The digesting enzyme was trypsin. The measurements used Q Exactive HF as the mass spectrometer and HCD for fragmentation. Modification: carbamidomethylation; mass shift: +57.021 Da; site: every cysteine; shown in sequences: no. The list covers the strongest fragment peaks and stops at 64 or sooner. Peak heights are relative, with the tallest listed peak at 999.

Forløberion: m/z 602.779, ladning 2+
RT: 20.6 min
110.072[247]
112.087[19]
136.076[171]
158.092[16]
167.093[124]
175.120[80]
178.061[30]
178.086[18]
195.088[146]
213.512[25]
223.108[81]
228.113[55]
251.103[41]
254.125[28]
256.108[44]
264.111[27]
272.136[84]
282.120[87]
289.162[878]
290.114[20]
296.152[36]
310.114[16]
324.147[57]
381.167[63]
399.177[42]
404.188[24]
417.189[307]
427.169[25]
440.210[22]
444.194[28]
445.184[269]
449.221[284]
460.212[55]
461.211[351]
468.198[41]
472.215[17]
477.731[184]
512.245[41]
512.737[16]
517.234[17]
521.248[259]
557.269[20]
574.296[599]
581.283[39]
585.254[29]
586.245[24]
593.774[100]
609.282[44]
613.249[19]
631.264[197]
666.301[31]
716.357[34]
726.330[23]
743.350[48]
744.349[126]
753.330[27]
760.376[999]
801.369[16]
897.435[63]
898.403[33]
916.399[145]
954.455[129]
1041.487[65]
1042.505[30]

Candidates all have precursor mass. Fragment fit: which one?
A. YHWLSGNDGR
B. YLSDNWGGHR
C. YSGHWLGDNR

C fits best. The matched b and y ions number 5 for A, 4 for B and 18 for C.

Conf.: firm
Identified fragments: 110.072 (immonium H) | 112.087 (immonium R-NH3) | 136.076 (immonium Y) | 158.092 (y1-NH3) | 167.093 (int GH-CO) | 175.120 (y1) | 195.088 (int GH) | 223.108 (a2) | 251.103 (b2) | 264.111 (int SGH-H2O) | 272.136 (y2-NH3) | 282.120 (int SGH) | 289.162 (y2) | 290.114 (b3-H2O) | 296.152 (int HW-CO) | 324.147 (int HW) | 381.167 (int GHW) | 404.188 (y3) | 417.189 (a4) | 427.169 (b4-H2O) | 445.184 (b4) | 449.221 (y7²⁺) | 461.211 (y4) | 468.198 (int SGHW) | 477.731 (y8²⁺) | 512.245 (y9-H2O²⁺) | 512.737 (y9-NH3²⁺) | 521.248 (y9²⁺) | 557.269 (y5-NH3) | 574.296 (y5) | 593.774 (p-H2O²⁺) | 613.249 (b5-H2O) | 631.264 (b5) | 716.357 (a6) | 726.330 (b6-H2O) | 743.350 (y6-NH3) | 744.349 (b6) | 760.376 (y6) | 801.369 (b7) | 897.435 (y7) | 916.399 (b8) | 954.455 (y8) | 1041.487 (y9)